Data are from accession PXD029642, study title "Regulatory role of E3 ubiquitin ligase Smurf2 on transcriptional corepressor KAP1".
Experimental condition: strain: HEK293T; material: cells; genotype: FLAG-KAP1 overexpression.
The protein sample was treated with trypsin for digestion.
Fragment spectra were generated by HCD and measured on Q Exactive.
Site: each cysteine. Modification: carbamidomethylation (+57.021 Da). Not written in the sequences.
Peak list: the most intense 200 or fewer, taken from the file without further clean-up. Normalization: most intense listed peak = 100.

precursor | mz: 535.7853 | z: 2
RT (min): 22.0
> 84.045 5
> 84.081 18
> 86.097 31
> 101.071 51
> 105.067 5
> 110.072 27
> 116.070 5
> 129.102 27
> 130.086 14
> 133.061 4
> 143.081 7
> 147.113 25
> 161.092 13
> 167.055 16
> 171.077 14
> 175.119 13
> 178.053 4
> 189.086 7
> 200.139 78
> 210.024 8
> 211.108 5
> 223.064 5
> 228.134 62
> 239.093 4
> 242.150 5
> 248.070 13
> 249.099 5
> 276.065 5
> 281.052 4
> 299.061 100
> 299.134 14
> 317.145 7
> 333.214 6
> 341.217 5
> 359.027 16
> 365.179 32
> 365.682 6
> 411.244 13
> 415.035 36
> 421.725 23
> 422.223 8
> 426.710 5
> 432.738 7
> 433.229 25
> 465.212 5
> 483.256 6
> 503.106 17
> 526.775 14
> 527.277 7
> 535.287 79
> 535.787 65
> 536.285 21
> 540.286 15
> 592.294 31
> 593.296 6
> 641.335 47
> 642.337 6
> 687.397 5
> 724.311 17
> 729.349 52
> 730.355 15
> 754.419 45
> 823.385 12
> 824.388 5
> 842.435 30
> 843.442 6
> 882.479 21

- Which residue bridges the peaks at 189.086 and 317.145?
  For a gap of 128.059, the match is glutamine (Q), with residue mass 128.059.

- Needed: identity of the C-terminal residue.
  Arginine, R.

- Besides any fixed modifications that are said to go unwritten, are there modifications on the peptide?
  No, nothing to report.

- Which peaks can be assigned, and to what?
  imm(E-H2O) (84.045); imm(L/I) (86.097); imm(Q) (101.071); imm(H) (110.072); a2 (161.092); b2-H2O (171.077); y1 (175.119); b2 (189.086); b3-H2O (299.134); b3 (317.145); y3 (411.244); y7-H2O²⁺ (432.738); y7-NH3²⁺ (433.229); y8-H2O²⁺ (483.256); prec-H2O²⁺ (526.775); prec-H2O²⁺ iso1 (527.277); y4 (540.286); y5 (641.335); y5 iso1 (642.337); y6 (754.419); y7 (882.479)

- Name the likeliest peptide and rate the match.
  STQLTEHVR
Reliability: 0.99

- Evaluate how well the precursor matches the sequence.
  The computed m/z is 535.7831; the error is therefore +4.1 ppm.

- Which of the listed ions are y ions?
  y1, y3, y4, y5, y6 and y7.